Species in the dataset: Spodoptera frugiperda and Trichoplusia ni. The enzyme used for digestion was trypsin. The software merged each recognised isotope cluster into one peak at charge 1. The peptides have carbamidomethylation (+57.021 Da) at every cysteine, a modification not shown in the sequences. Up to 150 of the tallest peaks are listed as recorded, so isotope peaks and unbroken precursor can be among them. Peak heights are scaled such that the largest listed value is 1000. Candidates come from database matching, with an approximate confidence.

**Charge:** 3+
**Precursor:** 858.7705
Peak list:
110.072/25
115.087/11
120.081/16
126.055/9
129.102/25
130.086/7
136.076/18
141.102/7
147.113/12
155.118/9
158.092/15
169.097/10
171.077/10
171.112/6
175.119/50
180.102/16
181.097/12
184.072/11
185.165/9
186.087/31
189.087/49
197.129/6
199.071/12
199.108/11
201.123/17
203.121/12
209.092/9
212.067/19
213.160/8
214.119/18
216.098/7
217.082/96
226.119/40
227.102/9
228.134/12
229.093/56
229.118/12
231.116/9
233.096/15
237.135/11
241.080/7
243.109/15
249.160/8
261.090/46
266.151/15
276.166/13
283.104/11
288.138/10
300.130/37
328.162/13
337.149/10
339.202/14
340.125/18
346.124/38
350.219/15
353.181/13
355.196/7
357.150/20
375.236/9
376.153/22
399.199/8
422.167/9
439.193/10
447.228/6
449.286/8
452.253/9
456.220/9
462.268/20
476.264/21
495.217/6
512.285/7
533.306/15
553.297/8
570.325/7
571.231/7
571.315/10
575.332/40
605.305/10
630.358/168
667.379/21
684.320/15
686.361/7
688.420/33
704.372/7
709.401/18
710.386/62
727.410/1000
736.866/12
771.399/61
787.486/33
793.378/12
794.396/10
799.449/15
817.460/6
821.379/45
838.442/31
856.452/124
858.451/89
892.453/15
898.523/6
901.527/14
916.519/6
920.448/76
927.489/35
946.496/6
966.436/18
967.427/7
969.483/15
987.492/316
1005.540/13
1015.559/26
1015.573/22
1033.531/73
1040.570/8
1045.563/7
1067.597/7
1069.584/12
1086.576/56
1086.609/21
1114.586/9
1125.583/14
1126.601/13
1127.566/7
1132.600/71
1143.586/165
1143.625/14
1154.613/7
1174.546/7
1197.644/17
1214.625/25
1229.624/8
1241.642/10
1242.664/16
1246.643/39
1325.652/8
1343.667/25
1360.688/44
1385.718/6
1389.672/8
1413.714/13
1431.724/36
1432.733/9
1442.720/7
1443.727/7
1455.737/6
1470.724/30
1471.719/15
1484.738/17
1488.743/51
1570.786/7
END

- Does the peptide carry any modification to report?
  None to report.

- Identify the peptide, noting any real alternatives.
  * SEEPQLHVLVNNAGVMEPPASVTR (near certain, 99%)

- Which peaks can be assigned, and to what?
  727.410 -> y7 | 987.492 -> y9 | 630.358 -> y6 | 1143.586 -> y11 | 856.452 -> y8 | 217.082 -> b2 | 920.448 -> b8 | 1033.531 -> b9 | 1132.600 -> b10 | 710.386 -> y7-NH3 | 229.093 -> internal-NN | 1488.743 -> b14 | 175.119 -> y1 | 189.087 -> a2 | 261.090 -> internal-ME | 821.379 -> b7 | 1360.688 -> b12 | 575.332 -> internal-PQLHV | 226.119 -> internal-PQ | 1246.643 -> b11 | 346.124 -> b3 | 300.130 -> internal-NNA | 1431.724 -> b13 | 186.087 -> internal-NA | 838.442 -> y8-H2O | 1470.724 -> b14-H2O | 1343.667 -> b12-NH3 | 1214.625 -> y12 | 110.072 -> Imm-H | 476.264 -> internal-PQLH | 462.268 -> y4 | 357.150 -> internal-NNAG | 709.401 -> y7-H2O | 214.119 -> internal-VN | 201.123 -> internal-VT | 533.306 -> y5 | 684.320 -> b6 | 350.219 -> internal-LHV | 233.096 -> internal-ME-CO | 892.453 -> a8 | 1471.719 -> b14-H2O+i | 969.483 -> y9-H2O | 266.151 -> internal-PPA | 158.092 -> y1-NH3 | 243.109 -> internal-NAG | 339.202 -> internal-PQL | 1125.583 -> y11-H2O | 353.181 -> internal-PPAS | 1005.540 -> a9 | 276.166 -> y2 | 328.162 -> internal-VNN | 1413.714 -> b13-H2O | 199.071 -> b2-H2O | 203.121 -> internal-VM-CO | 228.134 -> internal-AGV | 199.108 -> internal-EP-CO | 237.135 -> internal-HV | 169.097 -> internal-PA | 288.138 -> internal-GVM | 452.253 -> internal-PPASV | 375.236 -> y3 | 1114.586 -> b10-H2O | 185.165 -> internal-VL-CO | 227.102 -> internal-EP | 209.092 -> internal-EP-H2O | 231.116 -> internal-VM | 1432.733 -> b13+i | 213.160 -> internal-VL | 553.297 -> internal-PPASVT | 399.199 -> internal-VNNA | 1229.624 -> b11-NH3 | 449.286 -> internal-HVLV | 355.196 -> internal-PASV | 571.231 -> b5 | 1570.786 -> b15-NH3 | 141.102 -> internal-PA-CO

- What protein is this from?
  Retinol dehydrogenase 13-like (LOC118275700, A0A2H1V0I4, Spodoptera frugiperda), residues 116 to 139.